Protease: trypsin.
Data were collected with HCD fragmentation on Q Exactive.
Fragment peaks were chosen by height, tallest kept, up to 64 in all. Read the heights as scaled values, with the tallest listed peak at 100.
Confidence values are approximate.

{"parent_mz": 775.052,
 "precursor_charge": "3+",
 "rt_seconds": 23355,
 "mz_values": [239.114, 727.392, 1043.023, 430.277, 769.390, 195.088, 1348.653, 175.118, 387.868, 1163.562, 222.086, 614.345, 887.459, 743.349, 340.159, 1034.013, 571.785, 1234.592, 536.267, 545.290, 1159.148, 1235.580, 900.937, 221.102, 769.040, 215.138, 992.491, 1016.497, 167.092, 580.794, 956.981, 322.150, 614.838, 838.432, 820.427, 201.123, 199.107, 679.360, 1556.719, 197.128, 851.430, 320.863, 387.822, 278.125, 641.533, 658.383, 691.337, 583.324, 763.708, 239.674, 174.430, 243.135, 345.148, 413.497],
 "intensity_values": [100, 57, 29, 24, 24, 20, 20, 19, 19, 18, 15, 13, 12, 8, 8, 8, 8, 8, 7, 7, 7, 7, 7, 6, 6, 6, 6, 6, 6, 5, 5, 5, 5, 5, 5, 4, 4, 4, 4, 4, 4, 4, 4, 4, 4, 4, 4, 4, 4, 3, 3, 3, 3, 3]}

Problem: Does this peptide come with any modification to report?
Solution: No, there is none to report.

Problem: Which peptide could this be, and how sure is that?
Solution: THTALSGVAHNAFENDIDALAR
P(correct): 0.99

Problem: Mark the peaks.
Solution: [(175.12, "y1"), (201.12, "int. LS"), (221.10, "b2-H2O"), (239.11, "b2"), (322.15, "b3-H2O"), (340.16, "b3"), (430.28, "y4"), (536.27, "b11-H2O²⁺"), (571.79, "b12-H2O²⁺"), (580.79, "b12²⁺"), (658.38, "y6"), (743.35, "y13²⁺"), (769.04, "precursor-H2O³⁺"), (769.39, "precursor-NH3³⁺"), (820.43, "b9-H2O"), (838.43, "b9"), (887.46, "y8"), (956.98, "y18²⁺"), (992.49, "y19²⁺"), (1016.50, "y9"), (1034.01, "y20-H2O²⁺"), (1043.02, "y20²⁺"), (1163.56, "y10"), (1234.59, "y11"), (1348.65, "y12"), (1556.72, "y14")]

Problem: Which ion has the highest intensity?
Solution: Ion: b2. m/z: 239.114. Corresponds to the first 2 residues (TH), charge 1+.